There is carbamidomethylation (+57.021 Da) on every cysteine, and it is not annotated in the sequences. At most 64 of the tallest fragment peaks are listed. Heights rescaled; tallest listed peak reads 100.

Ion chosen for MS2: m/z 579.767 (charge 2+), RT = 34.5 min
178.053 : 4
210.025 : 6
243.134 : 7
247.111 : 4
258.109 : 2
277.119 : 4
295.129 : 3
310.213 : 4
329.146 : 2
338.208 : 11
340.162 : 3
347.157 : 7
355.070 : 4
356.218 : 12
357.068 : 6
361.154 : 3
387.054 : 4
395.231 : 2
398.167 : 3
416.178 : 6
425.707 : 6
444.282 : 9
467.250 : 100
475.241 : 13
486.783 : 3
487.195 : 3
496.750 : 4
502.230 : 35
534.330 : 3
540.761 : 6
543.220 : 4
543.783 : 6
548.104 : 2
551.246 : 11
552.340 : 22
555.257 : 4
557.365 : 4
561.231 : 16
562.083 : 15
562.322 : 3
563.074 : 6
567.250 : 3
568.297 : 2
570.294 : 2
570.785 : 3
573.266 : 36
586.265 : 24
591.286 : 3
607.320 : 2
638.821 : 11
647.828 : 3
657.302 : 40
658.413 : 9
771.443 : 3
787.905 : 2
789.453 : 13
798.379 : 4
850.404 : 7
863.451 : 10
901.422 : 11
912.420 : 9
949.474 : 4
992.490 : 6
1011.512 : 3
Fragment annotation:
| m/z | ion |
|---|---|
| 247.111 | y2 |
| 258.109 | b3 |
| 340.162 | internal PGAN |
| 361.154 | y3 |
| 502.230 | b5 |
| 555.257 | b6-H2O |
| 573.266 | b6 |
| 586.265 | y6 |
| 657.302 | y7 |
| 798.379 | b9 |
| 901.422 | y9 |
| 912.420 | b10 |
Call: AGEPFAPGANPM
ID confidence: likely, 65%
Measured neutral mass: 1157.519 Da

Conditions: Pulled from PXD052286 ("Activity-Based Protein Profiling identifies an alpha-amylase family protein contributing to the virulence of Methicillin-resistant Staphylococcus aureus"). The specimen is from Staphylococcus aureus. Experimental condition: strain: USA300 JE2; material: cells; medium: tryptic soy agar with 100 mM MgCl2; time: 24 h growth; extract: streptavidin enrichment of probe-labelled proteins. Peptides were produced with trypsin as the protease. The fragmentation method was CID, and the measurements were made on LTQ Orbitrap.